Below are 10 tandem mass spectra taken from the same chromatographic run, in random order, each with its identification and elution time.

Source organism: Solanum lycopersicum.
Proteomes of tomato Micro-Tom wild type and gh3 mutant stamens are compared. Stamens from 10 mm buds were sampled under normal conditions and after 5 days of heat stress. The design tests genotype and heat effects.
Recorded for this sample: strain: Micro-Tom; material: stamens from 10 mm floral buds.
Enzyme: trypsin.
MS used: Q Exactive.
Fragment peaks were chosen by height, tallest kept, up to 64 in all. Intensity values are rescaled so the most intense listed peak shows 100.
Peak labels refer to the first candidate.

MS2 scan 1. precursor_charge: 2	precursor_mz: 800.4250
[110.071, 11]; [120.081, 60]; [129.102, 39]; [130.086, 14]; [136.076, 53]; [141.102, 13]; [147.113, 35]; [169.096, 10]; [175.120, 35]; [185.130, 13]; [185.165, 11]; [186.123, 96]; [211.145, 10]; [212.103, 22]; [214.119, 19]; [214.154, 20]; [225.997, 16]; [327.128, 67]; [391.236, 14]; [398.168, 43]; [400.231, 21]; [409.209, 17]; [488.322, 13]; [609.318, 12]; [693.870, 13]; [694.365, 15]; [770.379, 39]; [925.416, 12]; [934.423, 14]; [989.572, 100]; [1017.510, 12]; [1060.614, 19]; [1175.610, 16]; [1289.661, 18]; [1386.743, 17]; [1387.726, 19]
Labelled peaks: 120.081 (immonium F), 129.102 (y1-H2O), 130.086 (y1-NH3), 141.102 (AP-CO internal), 147.113 (y1), 169.096 (AP internal), 186.123 (a2), 211.145 (PL internal), 212.103 (PN internal), 214.119 (b2), 327.128 (PND internal), 398.168 (PNDA internal), 409.209 (y3), 609.318 (y5), 693.870 (y13^2), 694.365 (y13^2+i), 989.572 (y9), 1060.614 (y10), 1175.610 (y11), 1289.661 (y12), 1386.743 (y13)
Rank 1: NVPNDAPLGLTVFDK
Chance of being right: 99%
Retention time: 81.0 min

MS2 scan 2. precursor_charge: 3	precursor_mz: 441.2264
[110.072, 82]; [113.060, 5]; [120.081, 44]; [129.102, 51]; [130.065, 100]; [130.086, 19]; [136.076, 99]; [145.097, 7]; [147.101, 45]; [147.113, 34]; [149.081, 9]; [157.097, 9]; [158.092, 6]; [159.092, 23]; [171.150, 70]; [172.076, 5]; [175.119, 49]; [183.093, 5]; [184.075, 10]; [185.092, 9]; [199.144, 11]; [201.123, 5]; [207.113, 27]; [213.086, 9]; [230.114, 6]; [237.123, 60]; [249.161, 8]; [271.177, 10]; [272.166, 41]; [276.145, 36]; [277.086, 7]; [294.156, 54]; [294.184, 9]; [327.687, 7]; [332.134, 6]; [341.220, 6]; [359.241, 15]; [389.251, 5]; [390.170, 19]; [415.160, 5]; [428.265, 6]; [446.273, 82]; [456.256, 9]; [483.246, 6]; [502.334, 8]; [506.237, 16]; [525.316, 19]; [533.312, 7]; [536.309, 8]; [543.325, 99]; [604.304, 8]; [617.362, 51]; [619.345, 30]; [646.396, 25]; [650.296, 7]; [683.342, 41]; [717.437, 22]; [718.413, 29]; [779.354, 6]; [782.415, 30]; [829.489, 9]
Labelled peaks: 110.072 (immonium H), 129.102 (a2), 157.097 (b2), 158.092 (y1-NH3), 159.092 (immonium W), 175.119 (y1), 185.092 (SP internal), 213.086 (PD internal), 271.177 (y2-NH3), 272.166 (y5^2), 276.145 (b3-H2O), 294.156 (b3), 359.241 (y3), 428.265 (y4-H2O), 446.273 (y4), 506.237 (b5), 525.316 (y5-H2O), 543.325 (y5), 779.354 (b7)
Rank 1: GVHPDWSPSAIR
Chance of being right: 98%
Retention time: 51.5 min

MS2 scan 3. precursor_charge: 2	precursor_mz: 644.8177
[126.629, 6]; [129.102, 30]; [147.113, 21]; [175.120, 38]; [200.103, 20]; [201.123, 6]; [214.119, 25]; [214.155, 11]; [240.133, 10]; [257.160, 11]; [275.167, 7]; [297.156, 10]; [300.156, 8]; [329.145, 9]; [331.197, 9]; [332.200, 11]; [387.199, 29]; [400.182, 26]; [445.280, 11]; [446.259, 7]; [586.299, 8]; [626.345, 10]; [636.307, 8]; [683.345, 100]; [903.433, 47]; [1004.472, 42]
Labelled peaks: 129.102 (a2), 175.120 (y1), 200.103 (AQ internal), 214.119 (b3), 297.156 (PAQ internal), 387.199 (y3), 586.299 (y5), 636.307 (parent-NH3^2), 683.345 (y6), 903.433 (y8), 1004.472 (y9)
Rank 1: VGGATGYPAQPDR
Chance of being right: 99%
Retention time: 31.3 min

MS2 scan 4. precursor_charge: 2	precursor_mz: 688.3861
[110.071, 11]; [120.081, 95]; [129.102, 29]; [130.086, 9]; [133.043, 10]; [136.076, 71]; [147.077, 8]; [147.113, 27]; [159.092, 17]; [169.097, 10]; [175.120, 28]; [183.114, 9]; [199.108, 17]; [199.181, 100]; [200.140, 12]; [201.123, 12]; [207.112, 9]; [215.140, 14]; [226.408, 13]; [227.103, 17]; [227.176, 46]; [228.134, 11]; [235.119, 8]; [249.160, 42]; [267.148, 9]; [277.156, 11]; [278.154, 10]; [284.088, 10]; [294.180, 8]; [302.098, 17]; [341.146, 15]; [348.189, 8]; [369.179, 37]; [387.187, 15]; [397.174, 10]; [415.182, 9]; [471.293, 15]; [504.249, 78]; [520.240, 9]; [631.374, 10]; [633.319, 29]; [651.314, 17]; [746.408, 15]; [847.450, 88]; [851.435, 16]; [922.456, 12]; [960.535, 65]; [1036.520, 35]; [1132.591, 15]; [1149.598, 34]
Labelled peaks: 120.081 (immonium F), 129.102 (y1-H2O), 130.086 (y1-NH3), 147.113 (y1), 183.114 (SL-H2O internal), 199.108 (PE-CO internal), 199.181 (a2), 200.140 (LN-CO internal), 201.123 (SL internal), 227.103 (PE internal), 227.176 (b2), 228.134 (LN internal), 278.154 (y2), 504.249 (y4), 651.314 (y5), 851.435 (y7), 1036.520 (y9), 1149.598 (y10)
Rank 1: LILNASLFPEMK
Chance of being right: 99%
Another precursor seems to contribute: EGDILTLLESER [z=2] - 175.120 (y1), 302.098 (b3), 415.182 (b4), 520.240 (y4), 633.319 (y5), 746.408 (y6), 847.450 (y7), 960.535 (y8)
Retention time: 91.3 min

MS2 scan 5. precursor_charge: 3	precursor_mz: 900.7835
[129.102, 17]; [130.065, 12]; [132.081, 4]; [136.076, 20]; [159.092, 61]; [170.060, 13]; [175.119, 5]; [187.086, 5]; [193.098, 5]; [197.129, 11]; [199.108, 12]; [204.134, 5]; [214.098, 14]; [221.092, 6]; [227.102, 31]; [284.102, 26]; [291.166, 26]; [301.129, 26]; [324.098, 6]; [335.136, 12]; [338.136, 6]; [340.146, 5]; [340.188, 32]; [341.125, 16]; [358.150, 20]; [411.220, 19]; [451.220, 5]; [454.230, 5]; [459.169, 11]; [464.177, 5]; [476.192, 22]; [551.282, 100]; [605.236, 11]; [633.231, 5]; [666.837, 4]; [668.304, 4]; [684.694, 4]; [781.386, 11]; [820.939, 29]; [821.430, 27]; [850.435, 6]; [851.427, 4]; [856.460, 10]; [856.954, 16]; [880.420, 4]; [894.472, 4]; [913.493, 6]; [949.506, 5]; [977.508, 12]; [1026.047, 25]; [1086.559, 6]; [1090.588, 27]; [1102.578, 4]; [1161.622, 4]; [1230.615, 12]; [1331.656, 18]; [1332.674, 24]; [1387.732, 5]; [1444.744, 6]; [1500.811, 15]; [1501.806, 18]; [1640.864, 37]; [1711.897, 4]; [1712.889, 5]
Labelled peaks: 129.102 (y1-H2O), 136.076 (immonium Y), 159.092 (immonium W), 193.098 (GY-CO internal), 197.129 (PV internal), 199.108 (EP-CO internal), 204.134 (y2), 221.092 (GY internal), 227.102 (EP internal), 284.102 (b2-NH3), 291.166 (y3), 301.129 (b2), 335.136 (NGY internal), 340.146 (b3-H2O), 340.188 (PEL internal), 341.125 (b3-NH3), 358.150 (b3), 454.230 (y4), 464.177 (NGYE internal), 551.282 (y5), 633.231 (b5-NH3), 820.939 (y16^2), 850.435 (y8), 856.460 (y17^2), 856.954 (y17^2+i), 949.506 (y9), 977.508 (y19^2), 1026.047 (y20^2), 1086.559 (y10), 1230.615 (y12), 1331.656 (y13), 1444.744 (y14), 1640.864 (y16), 1711.897 (y17), 1712.889 (y17+i)
Rank 1: WNGYEPELAPVLTGSHVDAIPYSGK
Chance of being right: 99%
Retention time: 83.9 min

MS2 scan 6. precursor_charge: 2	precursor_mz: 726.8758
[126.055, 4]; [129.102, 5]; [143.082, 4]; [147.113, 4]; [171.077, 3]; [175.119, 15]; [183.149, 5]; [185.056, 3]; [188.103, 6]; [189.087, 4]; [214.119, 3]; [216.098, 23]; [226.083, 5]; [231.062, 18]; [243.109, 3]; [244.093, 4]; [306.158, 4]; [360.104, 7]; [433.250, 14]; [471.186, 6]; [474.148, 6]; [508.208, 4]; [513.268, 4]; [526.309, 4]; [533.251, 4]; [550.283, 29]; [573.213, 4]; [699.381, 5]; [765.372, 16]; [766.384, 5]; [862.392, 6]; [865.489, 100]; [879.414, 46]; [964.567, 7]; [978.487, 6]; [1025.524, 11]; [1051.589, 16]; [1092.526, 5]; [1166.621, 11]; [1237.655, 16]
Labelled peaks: 175.119 (y1), 188.103 (a2), 216.098 (b2), 433.250 (y7^2), 471.186 (b5-H2O), 526.309 (y4), 865.489 (y7), 964.567 (y8), 1051.589 (y9), 1166.621 (y10), 1237.655 (y11)
Rank 1: NTADSVPLEHITR
Chance of being right: 99%
Another precursor seems to contribute: DDENVNSQPFMR [z=2] - 231.062 (b2), 306.158 (y2), 360.104 (b3), 474.148 (b4), 550.283 (y4), 573.213 (b5), 765.372 (y6), 879.414 (y7), 978.487 (y8), 1092.526 (y9)
Retention time: 48.1 min

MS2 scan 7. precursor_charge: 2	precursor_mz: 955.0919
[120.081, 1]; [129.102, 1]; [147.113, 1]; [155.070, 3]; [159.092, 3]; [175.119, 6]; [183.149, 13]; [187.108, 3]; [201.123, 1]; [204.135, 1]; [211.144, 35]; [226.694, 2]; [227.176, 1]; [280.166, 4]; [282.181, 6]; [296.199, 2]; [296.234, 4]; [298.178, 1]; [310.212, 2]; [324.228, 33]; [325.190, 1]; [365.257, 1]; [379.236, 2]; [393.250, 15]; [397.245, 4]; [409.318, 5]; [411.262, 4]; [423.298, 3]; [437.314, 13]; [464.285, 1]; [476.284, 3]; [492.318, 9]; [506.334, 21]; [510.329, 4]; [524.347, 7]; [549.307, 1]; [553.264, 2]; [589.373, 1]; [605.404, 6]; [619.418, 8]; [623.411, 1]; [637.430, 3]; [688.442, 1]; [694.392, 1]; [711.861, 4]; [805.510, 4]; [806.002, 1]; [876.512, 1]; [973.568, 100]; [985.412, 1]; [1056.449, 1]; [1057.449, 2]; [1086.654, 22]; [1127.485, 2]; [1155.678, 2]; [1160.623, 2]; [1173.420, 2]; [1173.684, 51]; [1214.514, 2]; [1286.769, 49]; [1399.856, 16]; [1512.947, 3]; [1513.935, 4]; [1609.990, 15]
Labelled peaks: 175.119 (y1), 183.149 (IP-CO internal), 187.108 (b2), 201.123 (SI internal), 211.144 (IP internal), 227.176 (LI internal), 280.166 (SIP-H2O internal), 282.181 (b3-H2O), 298.178 (SIP internal), 324.228 (IPL internal), 379.236 (b4-H2O), 397.245 (b4), 411.262 (SIPL internal), 437.314 (IPLI internal), 476.284 (y4), 492.318 (b5-H2O), 510.329 (b5), 524.347 (PLILS internal), 589.373 (y5), 605.404 (b6-H2O), 623.411 (b6), 637.430 (PLILSL internal), 688.442 (y6), 876.512 (y8), 973.568 (y9), 1086.654 (y10), 1155.678 (y11-H2O), 1173.684 (y11), 1286.769 (y12), 1399.856 (y13), 1512.947 (y14), 1609.990 (y15)
Rank 1: VSIPLILSLPTSVLSLTR
Chance of being right: 99%
Retention time: 113.8 min

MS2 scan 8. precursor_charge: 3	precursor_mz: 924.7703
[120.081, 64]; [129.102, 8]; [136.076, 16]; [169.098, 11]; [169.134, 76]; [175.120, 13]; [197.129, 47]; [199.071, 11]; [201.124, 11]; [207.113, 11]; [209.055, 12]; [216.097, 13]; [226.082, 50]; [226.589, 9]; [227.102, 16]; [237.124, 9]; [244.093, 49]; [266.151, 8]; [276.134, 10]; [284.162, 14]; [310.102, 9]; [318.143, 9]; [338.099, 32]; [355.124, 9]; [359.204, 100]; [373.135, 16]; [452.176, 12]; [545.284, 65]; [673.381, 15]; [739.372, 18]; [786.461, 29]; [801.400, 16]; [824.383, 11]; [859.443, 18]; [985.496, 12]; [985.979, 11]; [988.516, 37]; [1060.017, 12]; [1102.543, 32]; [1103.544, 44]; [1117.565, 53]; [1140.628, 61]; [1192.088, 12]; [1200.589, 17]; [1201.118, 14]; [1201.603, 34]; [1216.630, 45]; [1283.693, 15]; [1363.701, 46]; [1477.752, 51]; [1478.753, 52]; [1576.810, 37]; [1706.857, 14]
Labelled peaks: 120.081 (immonium F), 136.076 (immonium Y), 169.134 (PV-CO internal), 175.120 (y1), 197.129 (PV internal), 216.097 (a2), 226.082 (b2-H2O), 227.102 (EP internal), 244.093 (b2), 266.151 (PVS-H2O internal), 284.162 (PVS internal), 355.124 (b3-H2O), 359.204 (y3), 373.135 (b3), 452.176 (b4-H2O), 545.284 (y4), 673.381 (y5), 739.372 (y12^2), 786.461 (y6), 985.496 (y16^2), 988.516 (y8), 1102.543 (y18^2), 1117.565 (y9), 1192.088 (y20-NH3^2), 1200.589 (y20^2), 1216.630 (y10), 1363.701 (y11), 1477.752 (y12), 1478.753 (y12+i), 1576.810 (y13)
Rank 1: ENEPVSFTYEVNFVESDIKWPSR
Chance of being right: 90%
Retention time: 97.5 min

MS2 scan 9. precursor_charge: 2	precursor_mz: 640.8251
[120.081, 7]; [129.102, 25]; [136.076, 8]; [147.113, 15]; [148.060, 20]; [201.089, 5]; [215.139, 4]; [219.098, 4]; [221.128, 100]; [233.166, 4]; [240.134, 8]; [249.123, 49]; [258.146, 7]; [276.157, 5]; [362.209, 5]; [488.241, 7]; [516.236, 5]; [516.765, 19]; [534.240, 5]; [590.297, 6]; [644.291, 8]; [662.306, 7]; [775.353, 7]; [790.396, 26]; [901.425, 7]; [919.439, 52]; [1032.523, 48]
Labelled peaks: 120.081 (immonium F), 129.102 (y1-H2O), 147.113 (y1), 221.128 (a2), 249.123 (b2), 258.146 (y2-H2O), 276.157 (y2), 362.209 (b3), 516.236 (y4-H2O), 516.765 (y8^2), 534.240 (y4), 590.297 (y9^2), 644.291 (y5-H2O), 662.306 (y5), 790.396 (y6), 901.425 (y7-H2O), 919.439 (y7), 1032.523 (y8)
Rank 1: TFIEKQEEEK
Chance of being right: 99%
Retention time: 28.0 min

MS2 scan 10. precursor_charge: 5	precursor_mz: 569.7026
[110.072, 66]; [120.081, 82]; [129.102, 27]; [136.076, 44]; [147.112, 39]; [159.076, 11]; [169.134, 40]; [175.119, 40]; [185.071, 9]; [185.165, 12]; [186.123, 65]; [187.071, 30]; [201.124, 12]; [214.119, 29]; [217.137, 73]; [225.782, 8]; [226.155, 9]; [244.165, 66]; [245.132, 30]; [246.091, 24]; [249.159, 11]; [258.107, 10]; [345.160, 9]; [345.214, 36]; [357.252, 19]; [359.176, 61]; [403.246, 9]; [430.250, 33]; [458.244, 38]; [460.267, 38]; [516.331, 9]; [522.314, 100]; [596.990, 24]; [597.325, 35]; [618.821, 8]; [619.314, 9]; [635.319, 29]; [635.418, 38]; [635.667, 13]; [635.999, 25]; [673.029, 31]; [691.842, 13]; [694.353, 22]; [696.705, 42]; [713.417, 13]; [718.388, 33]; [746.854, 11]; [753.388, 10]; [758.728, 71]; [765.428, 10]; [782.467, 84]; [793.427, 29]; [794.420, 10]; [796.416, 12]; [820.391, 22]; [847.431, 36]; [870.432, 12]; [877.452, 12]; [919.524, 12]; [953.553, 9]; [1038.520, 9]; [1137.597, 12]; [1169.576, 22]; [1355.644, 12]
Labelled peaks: 110.072 (immonium H), 120.081 (immonium F), 159.076 (GE-CO internal), 175.119 (y1), 186.123 (NV-CO internal), 187.071 (GE internal), 214.119 (NV internal), 217.137 (a2), 245.132 (b2), 246.091 (MN internal), 258.107 (GEA internal), 345.160 (MNV internal), 359.176 (b3), 430.250 (a4), 458.244 (b4), 460.267 (y7^2), 522.314 (y4), 596.990 (y15^3), 597.325 (y15^3+i), 618.821 (y10^2), 673.029 (y17^3), 696.705 (y18^3), 758.728 (y20^3), 782.467 (y6), 796.416 (y21^3), 919.524 (y7), 1038.520 (b10-H2O), 1137.597 (y20^2)
Rank 1: IMNVIGEAIDERGPITTDHFLPIHR
Chance of being right: 99%
Another precursor seems to contribute: RVFISDEFNELLPK [z=3] - 147.112 (y1), 244.165 (y2), 357.252 (y3), 403.246 (b3), 516.331 (b4), 713.417 (y6), 718.388 (b6), 847.431 (b7)
Retention time: 84.9 min